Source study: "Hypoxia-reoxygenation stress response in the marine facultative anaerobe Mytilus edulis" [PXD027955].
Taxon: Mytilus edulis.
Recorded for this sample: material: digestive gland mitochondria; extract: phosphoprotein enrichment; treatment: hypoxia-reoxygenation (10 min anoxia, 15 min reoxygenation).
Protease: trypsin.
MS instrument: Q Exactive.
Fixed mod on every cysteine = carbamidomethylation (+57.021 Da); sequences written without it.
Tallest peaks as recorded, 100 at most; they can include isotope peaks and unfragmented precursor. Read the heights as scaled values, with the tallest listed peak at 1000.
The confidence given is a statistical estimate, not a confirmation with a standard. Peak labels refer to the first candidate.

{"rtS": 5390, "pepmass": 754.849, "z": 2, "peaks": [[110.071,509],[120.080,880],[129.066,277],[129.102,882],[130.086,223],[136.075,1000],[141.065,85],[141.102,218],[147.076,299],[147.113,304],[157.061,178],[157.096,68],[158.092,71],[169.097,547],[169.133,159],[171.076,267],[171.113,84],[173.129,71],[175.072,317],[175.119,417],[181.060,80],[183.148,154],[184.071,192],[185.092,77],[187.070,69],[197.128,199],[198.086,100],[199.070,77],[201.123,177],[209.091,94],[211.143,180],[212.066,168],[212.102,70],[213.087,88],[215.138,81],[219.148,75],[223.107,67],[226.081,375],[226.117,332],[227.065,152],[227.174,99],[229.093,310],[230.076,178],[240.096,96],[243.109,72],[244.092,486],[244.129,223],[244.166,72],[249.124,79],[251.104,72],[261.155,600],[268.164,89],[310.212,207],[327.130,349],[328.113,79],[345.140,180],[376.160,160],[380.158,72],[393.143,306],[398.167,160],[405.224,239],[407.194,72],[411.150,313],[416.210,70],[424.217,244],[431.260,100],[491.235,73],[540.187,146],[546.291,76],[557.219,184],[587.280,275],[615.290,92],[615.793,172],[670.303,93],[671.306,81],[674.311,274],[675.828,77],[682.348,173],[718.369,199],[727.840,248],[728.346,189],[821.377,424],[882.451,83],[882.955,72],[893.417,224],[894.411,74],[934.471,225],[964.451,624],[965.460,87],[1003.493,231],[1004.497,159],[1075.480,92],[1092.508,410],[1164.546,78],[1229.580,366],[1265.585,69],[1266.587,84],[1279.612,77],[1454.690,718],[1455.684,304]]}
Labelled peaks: 147.113 y1 | 261.155 y2 | 424.217 y3 | 587.280 y4 | 674.311 y5 | 821.377 y6 | 934.471 y7 | 1164.546 y9 | 1265.585 y10 | 244.092 b2 | 345.140 b3 | 129.102 y1-18 | 130.086 y1-17 | 244.129 y2-17 | 407.194 y3-17 | 226.081 b2-18 | 227.065 b2-17 | 327.130 b3-18 | 328.113 b3-17 | 557.219 b5-18 | 670.303 b6-18 | 380.158 internal FSY-18 | 398.167 internal FSY | 120.080 Imm-F | 136.075 Imm-Y | 671.306 b6-18 M+1 | 1266.587 y10 M+1
Leading candidate: QDTTEIFSYYNK
Posterior probability: 99%
Chemical formula: C68H97N15O24; Theoretical neutral mass: 1507.6831 Da; Explained intensity: 38%; Bond coverage: 9 of 11; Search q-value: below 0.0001; Neutral mass: 1507.683 Da; Stretches of unproven order: Q1-D2, T4-E5